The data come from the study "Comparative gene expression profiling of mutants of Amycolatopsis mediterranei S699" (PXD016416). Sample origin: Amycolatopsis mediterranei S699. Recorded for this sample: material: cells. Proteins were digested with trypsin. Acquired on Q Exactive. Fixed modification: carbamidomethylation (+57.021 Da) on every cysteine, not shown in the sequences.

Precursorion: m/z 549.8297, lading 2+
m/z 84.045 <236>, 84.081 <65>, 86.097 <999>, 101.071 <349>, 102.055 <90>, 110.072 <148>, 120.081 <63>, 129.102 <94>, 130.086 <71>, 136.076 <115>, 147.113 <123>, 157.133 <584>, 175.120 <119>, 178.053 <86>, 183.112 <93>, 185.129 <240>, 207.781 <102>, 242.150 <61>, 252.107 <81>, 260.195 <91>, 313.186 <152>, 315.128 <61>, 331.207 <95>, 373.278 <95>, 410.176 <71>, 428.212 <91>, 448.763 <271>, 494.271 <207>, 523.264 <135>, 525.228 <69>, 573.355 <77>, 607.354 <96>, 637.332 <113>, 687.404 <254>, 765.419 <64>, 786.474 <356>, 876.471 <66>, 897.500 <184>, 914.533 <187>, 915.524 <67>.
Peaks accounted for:
- 84.045: Imm-E-H2O
- 84.081: Imm-K-NH3
- 86.097: Imm-L/I
- 101.071: Imm-Q
- 102.055: Imm-E
- 129.102: y1-H2O
- 130.086: y1-NH3
- 147.113: y1
- 157.133: a2
- 185.129: b2
- 242.150: internal-LQ
- 260.195: y2
- 313.186: b3
- 315.128: internal-NAE
- 373.278: y3
- 428.212: internal-NAEL
- 448.763: y8-H2O++
- 573.355: y5
- 687.404: y6
- 786.474: y7
- 897.500: y8-NH3
- 914.533: y8
Peptide: ALQVNAELLK
Confidence: very strong
PTMs: none
Calculated monoisotopic mass: 1097.6445 Da
Precursor mass error: +0.4 ppm
Share of listed intensity explained: 73%
Bonds covered: 7 of 9
Taxon: Amycolatopsis mediterranei
Precursor neutral mass: 1097.645 Da
Order taken from the database: A1-L2, A6-E7
Likely also present: HNSALLDEGTLYVGR/3 at m/z 548.95, with y1 175.120, b2 252.107, y3 331.207, b4 410.176, y4 494.271, b5 523.264, y5 607.354, y7 765.419